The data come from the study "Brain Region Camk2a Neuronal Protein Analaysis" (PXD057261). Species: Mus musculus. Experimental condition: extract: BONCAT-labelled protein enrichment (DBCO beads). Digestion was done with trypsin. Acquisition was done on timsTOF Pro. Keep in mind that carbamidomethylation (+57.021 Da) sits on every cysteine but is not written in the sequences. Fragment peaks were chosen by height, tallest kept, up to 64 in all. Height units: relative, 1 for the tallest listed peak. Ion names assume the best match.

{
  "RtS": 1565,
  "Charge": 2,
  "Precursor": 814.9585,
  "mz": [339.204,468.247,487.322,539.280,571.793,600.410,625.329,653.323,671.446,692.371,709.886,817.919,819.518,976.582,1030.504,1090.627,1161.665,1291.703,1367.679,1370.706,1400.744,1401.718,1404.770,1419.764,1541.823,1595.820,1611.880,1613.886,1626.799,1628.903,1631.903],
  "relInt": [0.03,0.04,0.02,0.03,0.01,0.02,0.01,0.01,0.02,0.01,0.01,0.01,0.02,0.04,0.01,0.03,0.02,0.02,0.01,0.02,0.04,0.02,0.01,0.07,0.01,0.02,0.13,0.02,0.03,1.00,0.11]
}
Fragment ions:
ion	m/z
y(4)	487.322
y(5) +L	600.410
y(6) +A	671.446
y(9) +GTF	976.582
y(10) +N	1090.627
y(11) +A	1161.665
y(13)++ +QE	709.886
b(3) +PLQ	339.204
b(4) +E	468.247
b(5) +A	539.280
b(6) +N	653.323
y(13)-H2O	1400.744
a(6)	625.329
p	1628.903
Candidates, best first:
1. PLQEANGTFALNLLK (confidence 0.99)
Modifications: none | Formula: C74H121N19O22 | Calculated monoisotopic mass: 1627.8934 Da | Error: +5.6 ppm | Bond coverage: 8 of 14 | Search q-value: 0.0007